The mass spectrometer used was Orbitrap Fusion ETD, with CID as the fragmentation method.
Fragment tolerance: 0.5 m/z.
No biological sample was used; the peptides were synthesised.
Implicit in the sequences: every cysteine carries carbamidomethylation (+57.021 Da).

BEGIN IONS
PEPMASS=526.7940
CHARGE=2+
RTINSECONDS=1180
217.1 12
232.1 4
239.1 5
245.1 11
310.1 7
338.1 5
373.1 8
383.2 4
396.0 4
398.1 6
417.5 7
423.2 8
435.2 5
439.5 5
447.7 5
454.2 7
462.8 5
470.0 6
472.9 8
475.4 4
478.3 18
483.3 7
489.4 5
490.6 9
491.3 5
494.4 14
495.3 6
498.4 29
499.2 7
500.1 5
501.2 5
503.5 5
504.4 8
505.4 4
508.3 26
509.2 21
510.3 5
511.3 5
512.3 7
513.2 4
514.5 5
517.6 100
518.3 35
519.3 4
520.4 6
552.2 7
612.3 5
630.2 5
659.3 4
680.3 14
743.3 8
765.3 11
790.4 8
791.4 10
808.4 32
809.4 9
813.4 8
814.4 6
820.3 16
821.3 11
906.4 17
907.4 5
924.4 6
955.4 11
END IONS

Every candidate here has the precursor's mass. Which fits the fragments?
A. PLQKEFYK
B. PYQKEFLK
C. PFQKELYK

(C)
Matched b and y ions stand at 6 for A, 5 for B and 14 for C.

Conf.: 99%
Fragment matches: a2 at 217.1, b2 at 245.1, y2 at 310.1, b3 at 373.1, y3 at 423.2, y7++ at 478.3, b4 at 501.2, precursor-H2O++ at 517.6, y4 at 552.2, b5-H2O at 612.3, b5 at 630.2, y5 at 680.3, b6 at 743.3, y6-H2O at 790.4, y6-NH3 at 791.4, y6 at 808.4, y6 iso1 at 809.4, b7 at 906.4, b7 iso1 at 907.4, y7 at 955.4